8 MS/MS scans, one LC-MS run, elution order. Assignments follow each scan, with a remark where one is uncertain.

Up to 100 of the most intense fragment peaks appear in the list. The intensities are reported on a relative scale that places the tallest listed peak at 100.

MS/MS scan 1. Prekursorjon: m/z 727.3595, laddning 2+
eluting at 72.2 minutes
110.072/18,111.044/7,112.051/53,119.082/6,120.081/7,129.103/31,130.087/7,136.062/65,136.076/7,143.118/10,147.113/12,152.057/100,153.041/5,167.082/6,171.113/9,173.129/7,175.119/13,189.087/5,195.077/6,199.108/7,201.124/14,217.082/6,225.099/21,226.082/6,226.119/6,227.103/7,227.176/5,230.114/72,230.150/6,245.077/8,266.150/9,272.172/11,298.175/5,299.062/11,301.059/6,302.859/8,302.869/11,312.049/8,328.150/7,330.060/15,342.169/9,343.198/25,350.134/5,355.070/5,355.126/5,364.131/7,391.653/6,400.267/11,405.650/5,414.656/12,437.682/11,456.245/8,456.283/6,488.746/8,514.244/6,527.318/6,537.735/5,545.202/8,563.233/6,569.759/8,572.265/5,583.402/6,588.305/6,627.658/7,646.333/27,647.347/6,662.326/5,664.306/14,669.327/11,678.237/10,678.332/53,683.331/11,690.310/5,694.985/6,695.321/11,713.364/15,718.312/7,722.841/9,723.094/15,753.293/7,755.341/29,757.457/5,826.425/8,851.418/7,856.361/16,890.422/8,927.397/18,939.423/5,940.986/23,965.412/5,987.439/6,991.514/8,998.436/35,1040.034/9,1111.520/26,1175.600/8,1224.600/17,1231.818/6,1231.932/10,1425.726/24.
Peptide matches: {"TQILAASY[+79.9663]ELHK": "99%"}
Modifications: phosphorylation on Y8
Explained intensity: 23%
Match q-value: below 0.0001
Protein match: Spectrin beta chain, non-erythrocytic 1 (SPTBN1, Q01082)
Protein's organism: Homo sapiens
Measured neutral mass: 1452.704 Da
Fragment matches: 110.07 [H immonium], 129.10 [y1-H2O], 130.09 [y1-NH3], 136.08 [Y immonium], 147.11 [y1], 230.11 [b2], 343.20 [b3], 456.28 [b4], 527.32 [b5], 856.36 [y6], 927.40 [y7], 998.44 [y8], 1111.52 [y9], 1224.60 [y10]

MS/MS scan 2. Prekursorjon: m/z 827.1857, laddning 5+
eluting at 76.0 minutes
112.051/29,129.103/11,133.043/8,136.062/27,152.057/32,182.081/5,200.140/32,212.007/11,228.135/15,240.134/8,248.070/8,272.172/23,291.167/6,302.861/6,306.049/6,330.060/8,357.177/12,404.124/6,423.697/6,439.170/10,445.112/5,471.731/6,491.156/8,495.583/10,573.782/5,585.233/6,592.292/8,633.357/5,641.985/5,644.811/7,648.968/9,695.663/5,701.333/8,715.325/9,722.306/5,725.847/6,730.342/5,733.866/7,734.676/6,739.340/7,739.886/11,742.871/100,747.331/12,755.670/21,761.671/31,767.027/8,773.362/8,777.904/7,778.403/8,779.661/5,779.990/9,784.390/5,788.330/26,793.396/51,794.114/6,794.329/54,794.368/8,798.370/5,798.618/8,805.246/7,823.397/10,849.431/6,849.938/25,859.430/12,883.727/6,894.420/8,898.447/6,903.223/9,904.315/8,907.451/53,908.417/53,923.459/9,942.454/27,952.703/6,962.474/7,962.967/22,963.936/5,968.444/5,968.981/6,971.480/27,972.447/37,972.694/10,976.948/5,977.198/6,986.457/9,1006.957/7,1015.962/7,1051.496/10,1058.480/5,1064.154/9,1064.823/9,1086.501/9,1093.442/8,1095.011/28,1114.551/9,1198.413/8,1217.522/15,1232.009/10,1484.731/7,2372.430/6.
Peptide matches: {"NIEKPSGTDPAGRDS[+79.9663]PIQSC[+57.0215]QDLTPVSHSQSETQLGSK": "90%"}
Modifications: phosphorylation on S15 and carbamidomethylation on C20
Explained intensity: 53%
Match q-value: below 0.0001
Protein match: Netrin receptor DCC (DCC, P43146)
Protein's organism: Homo sapiens
Measured neutral mass: 4130.892 Da
Fragment matches: 129.10 [y1-H2O], 133.04 [C(cam) immonium], 200.14 [a2], 228.14 [b2], 248.07 [int SC[+57.0215]], 291.17 [y3], 357.18 [b3], 404.12 [int C[+57.0215]QD], 471.73 [b9(2+)], 491.16 [int SC[+57.0215]QD], 495.58 [y14(3+)], 592.29 [y11-H2O(2+)], 633.36 [y6], 644.81 [y12(2+)], 701.33 [y19(3+)], 730.34 [y20(3+)], 733.87 [y14-H2O(2+)], 742.87 [y14(2+)], 784.39 [y15-H2O(2+)], 793.40 [y15(2+)], 849.43 [y8], 849.94 [y16(2+)], 859.43 [b17-H3PO4(2+)], 898.45 [y17-H2O(2+)], 907.45 [y17(2+)], 908.42 [b17(2+)], 923.46 [b18-H3PO4(2+)], 942.45 [b9], 962.47 [y18-H2O(2+)], 962.97 [y18-NH3(2+)], 963.94 [b18-NH3(2+)], 971.48 [y18(2+)], 972.45 [b18(2+)], 1006.96 [b19-H2O(2+)], 1015.96 [b19(2+)], 1051.50 [y19(2+)], 1064.15 [y29(3+)], 1086.50 [y20-NH3(2+)], 1095.01 [y20(2+)], 1217.52 [b22(2+)], 1484.73 [y14]

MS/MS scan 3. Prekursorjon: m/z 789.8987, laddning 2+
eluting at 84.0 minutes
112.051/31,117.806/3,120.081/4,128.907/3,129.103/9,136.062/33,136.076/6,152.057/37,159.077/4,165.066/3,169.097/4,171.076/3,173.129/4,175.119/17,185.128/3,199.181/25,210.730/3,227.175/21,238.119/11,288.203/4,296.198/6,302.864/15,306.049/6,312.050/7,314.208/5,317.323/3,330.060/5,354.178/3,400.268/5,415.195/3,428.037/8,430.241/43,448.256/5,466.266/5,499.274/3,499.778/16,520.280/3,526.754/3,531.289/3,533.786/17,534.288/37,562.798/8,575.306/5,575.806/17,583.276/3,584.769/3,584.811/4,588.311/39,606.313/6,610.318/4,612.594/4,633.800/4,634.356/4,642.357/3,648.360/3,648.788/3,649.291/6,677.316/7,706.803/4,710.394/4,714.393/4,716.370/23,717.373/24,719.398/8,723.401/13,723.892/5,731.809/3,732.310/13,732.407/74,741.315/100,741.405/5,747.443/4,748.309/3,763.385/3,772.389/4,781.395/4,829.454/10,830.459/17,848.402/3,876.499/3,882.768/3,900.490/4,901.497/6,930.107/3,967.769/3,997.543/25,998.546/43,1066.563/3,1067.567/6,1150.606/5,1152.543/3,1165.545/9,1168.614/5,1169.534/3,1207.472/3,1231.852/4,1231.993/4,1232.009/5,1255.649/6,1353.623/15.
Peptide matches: {"LLSTS[+79.9663]PALQGTPASR": "95%"}
Modifications: phosphorylation on S5
Explained intensity: 23%
Protein match: Neurochondrin (NCDN, Q9UBB6)
Protein's organism: Homo sapiens
Measured neutral mass: 1577.783 Da
Fragment matches: 175.12 [y1], 199.18 [a2], 227.18 [b2], 296.20 [b3-H2O], 314.21 [b3], 430.24 [y4], 499.27 [y10(2+)], 531.29 [y5], 533.79 [y11-H3PO4(2+)], 588.31 [y6], 716.37 [y7], 829.45 [y8], 900.49 [y9], 997.54 [y10], 1066.56 [y11-H3PO4]

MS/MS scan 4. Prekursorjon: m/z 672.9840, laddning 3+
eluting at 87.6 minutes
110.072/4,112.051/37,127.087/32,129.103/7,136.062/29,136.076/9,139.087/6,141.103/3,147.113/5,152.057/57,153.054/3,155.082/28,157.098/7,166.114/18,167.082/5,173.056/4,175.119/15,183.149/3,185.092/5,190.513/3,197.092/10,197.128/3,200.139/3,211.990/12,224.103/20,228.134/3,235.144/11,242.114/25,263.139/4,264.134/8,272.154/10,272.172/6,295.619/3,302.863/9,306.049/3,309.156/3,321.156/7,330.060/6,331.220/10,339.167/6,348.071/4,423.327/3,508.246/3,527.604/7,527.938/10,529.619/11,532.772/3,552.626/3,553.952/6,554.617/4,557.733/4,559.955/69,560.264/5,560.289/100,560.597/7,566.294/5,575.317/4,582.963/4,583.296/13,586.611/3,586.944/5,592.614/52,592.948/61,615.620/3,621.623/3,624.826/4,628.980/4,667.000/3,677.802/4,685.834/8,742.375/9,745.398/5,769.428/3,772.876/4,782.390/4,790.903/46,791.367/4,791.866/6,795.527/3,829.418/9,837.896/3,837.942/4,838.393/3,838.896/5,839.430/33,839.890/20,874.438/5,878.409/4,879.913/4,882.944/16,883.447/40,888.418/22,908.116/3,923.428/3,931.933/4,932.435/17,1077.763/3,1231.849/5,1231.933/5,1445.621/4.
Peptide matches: {"GPSPPLNGNILSC[+57.0215]S[+79.9663]PDRR": "80%", "GPSPPLNGNILS[+79.9663]C[+57.0215]SPDRR": "20%"}
Too few site-determining ions to place the modification firmly.
Protein match: Microtubule-associated protein 1A (MAP1A, P78559)
Protein's organism: Homo sapiens
Measured neutral mass: 2015.930 Da
Fragment matches for the leading candidate: 127.09 [a2], 155.08 [b2], 166.11 [y2(2+)], 175.12 [y1], 224.10 [b3-H2O], 242.11 [b3], 272.15 [y4(2+)], 321.16 [b4-H2O], 331.22 [y2], 339.17 [b4], 592.61 [y15(3+)], 592.95 [y15(3+) iso1], 621.62 [y16(3+)], 677.80 [y11(2+)], 685.83 [y12-H3PO4(2+)], 742.38 [y13-H3PO4(2+)], 790.90 [y14-H3PO4(2+)], 791.37 [y13(2+)], 791.87 [y13(2+) iso1], 839.43 [y15-H3PO4(2+)], 839.89 [y14(2+)], 882.94 [y16-H3PO4(2+)], 888.42 [y15(2+)], 923.43 [y16-NH3(2+)], 931.93 [y16(2+)]

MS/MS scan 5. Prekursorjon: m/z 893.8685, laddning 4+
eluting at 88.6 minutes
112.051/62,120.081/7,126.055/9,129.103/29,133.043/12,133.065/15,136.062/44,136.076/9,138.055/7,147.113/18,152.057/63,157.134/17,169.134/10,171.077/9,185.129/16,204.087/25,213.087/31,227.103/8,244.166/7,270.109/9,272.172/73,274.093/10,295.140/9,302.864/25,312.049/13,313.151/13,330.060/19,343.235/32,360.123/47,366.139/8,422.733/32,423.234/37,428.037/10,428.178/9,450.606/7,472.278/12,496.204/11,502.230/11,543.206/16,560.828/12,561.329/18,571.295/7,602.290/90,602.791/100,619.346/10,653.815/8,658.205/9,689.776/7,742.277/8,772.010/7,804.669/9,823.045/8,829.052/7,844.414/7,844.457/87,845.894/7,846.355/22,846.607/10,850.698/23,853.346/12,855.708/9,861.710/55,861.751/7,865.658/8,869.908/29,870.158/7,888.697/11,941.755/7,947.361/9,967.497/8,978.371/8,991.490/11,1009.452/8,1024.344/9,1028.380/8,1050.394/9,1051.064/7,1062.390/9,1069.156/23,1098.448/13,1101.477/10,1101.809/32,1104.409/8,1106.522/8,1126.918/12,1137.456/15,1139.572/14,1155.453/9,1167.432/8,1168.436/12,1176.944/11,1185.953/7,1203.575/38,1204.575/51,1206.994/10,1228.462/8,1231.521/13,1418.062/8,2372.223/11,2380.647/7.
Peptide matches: {"GAPSQDDESGGIEDS[+79.9663]PDRGAC[+57.0215]STPDM[+15.9949]PQFEPVK": "60%", "GAPSQDDES[+79.9663]GGIEDSPDRGAC[+57.0215]STPDM[+15.9949]PQFEPVK": "25%"}
Too few site-determining ions to place the modification firmly.
Measured neutral mass: 3571.445 Da
Fragment matches for the leading candidate: 120.08 [F immonium], 129.10 [y1-H2O], 133.04 [C(cam) immonium], 147.11 [y1], 295.14 [b4-H2O], 313.15 [b4], 343.24 [y3], 360.12 [int PDM[+15.9949]], 422.73 [y7(2+)], 428.18 [int PSQD], 472.28 [y4], 502.23 [int PQFE], 543.21 [int PSQDD], 602.29 [y10(2+)], 602.79 [y10(2+) iso1], 619.35 [y5], 844.46 [y7], 947.36 [b18(2+)], 991.49 [y8], 1106.52 [y9], 1139.57 [y10-CH4SO], 1176.94 [b23-NH3(2+)], 1203.58 [y10], 1204.58 [y10 iso1]

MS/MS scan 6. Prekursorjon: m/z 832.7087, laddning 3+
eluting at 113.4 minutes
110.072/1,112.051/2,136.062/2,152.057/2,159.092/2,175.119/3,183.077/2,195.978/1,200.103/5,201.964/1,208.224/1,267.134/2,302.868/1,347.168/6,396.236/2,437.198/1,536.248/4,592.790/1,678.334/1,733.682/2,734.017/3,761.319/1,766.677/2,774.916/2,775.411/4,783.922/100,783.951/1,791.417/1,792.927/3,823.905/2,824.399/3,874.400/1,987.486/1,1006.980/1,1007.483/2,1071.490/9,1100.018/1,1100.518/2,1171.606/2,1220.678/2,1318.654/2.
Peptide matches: {"AQWGS[+79.9663]NM[+15.9949]QVTLIPTHDSEVMR": "50%", "AQWGSNM[+15.9949]QVT[+79.9663]LIPTHDSEVMR": "40%"}
Too few site-determining ions to place the modification firmly.
Protein match: Microtubule-associated protein 1B (MAP1B, P46821)
Protein's organism: Homo sapiens
Measured neutral mass: 2495.104 Da
Fragment matches for the leading candidate: 110.07 [H immonium], 159.09 [W immonium], 175.12 [y1], 183.08 [b2-NH3], 200.10 [b2], 437.20 [y7(2+)], 536.25 [y9(2+)], 592.79 [y10(2+)], 1006.98 [y18-H3PO4(2+)], 1007.48 [y18-H3PO4(2+) iso1], 1071.49 [y9], 1100.02 [y19-H3PO4(2+)], 1100.52 [y19-H3PO4(2+) iso1]

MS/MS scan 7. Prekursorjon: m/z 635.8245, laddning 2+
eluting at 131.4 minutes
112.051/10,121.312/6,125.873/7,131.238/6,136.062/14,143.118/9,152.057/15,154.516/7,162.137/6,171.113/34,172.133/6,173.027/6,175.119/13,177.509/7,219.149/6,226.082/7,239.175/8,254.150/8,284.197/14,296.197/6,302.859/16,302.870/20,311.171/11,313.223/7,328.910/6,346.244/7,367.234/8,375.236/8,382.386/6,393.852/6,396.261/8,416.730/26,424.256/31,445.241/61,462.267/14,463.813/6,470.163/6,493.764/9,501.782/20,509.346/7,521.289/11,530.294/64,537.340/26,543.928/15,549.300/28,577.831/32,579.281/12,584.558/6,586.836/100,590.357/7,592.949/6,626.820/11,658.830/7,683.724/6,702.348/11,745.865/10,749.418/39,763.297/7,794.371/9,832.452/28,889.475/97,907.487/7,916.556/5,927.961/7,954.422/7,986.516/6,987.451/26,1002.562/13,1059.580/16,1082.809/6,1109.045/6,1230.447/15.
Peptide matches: {"LGLGT[+79.9663]LSSSLSR": "95%"}
Modifications: phosphorylation on T5
Explained intensity: 61%
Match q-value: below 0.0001
Protein match: Myotubularin-related protein 5 (SBF1, O95248)
Protein's organism: Homo sapiens
Measured neutral mass: 1269.634 Da
Fragment matches: 143.12 [a2], 171.11 [b2], 175.12 [y1], 284.20 [b3], 375.24 [y3], 416.73 [y8-H3PO4(2+)], 424.26 [b5-H3PO4], 445.24 [y4-NH3], 462.27 [y4], 501.78 [y10-H3PO4(2+)], 530.29 [y11-H3PO4(2+)], 537.34 [b6-H3PO4], 549.30 [y5], 579.28 [y11(2+)], 586.84 [prec-H3PO4(2+)], 626.82 [prec-H2O(2+)], 749.42 [y7], 832.45 [y8-H3PO4], 889.48 [y9-H3PO4], 987.45 [y9], 1002.56 [y10-H3PO4], 1059.58 [y11-H3PO4]

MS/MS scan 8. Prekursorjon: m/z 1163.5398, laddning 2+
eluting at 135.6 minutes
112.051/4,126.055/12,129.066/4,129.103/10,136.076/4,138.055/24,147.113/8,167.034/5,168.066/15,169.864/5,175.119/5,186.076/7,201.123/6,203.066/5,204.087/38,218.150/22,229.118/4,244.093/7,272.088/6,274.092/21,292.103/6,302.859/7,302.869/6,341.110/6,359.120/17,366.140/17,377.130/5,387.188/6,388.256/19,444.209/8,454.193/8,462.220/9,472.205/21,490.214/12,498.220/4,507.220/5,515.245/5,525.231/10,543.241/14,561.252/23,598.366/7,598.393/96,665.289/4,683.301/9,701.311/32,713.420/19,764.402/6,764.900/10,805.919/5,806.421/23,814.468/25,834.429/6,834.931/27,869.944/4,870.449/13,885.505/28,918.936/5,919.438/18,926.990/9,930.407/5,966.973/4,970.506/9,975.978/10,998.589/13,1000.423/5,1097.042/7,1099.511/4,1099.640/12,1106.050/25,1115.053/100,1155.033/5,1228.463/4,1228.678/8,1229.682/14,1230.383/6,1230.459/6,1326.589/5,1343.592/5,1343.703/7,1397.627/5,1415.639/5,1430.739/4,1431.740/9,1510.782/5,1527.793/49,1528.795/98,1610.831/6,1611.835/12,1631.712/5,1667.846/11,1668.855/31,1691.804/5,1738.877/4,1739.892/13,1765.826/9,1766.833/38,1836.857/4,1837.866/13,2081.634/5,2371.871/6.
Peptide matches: {"DSSSLAGT[+79.9663]PSDETLATDPLGLAK": "99%"}
Modifications: phosphorylation on T8
Explained intensity: 41%
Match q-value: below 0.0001
Protein match: Liprin-alpha-3 (PPFIA3, O75145)
Protein's organism: Homo sapiens
Measured neutral mass: 2325.065 Da
Fragment matches: 129.10 [y1-H2O], 147.11 [y1], 201.12 [y2-NH3], 203.07 [b2], 218.15 [y2], 272.09 [b3-H2O], 359.12 [b4-H2O], 377.13 [b4], 388.26 [y4], 462.22 [a5], 472.21 [b5-H2O], 490.21 [b5], 543.24 [b6-H2O], 561.25 [b6], 598.39 [y6], 701.31 [b8-H3PO4], 713.42 [y7], 764.40 [y15(2+)], 764.90 [y15(2+) iso1], 805.92 [y16-H3PO4(2+)], 814.47 [y8], 834.43 [y17-H3PO4(2+)], 869.94 [y18-H3PO4(2+)], 885.51 [y9], 918.94 [y18(2+)], 966.97 [y19-NH3(2+)], 998.59 [y10], 1000.42 [b11-H3PO4], 1099.64 [y11], 1155.03 [prec-NH3(2+)], 1228.68 [y12], 1343.59 [b14-H3PO4], 1343.70 [y13], 1430.74 [y14], 1527.79 [y15], 1610.83 [y16-H3PO4], 1667.85 [y17-H3PO4], 1738.88 [y18-H3PO4], 1765.83 [y17], 1836.86 [y18]

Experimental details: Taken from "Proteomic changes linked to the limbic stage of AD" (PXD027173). Species sampled: Homo sapiens. The proteins were cleaved with trypsin. Data were collected with HCD fragmentation on Q Exactive HF.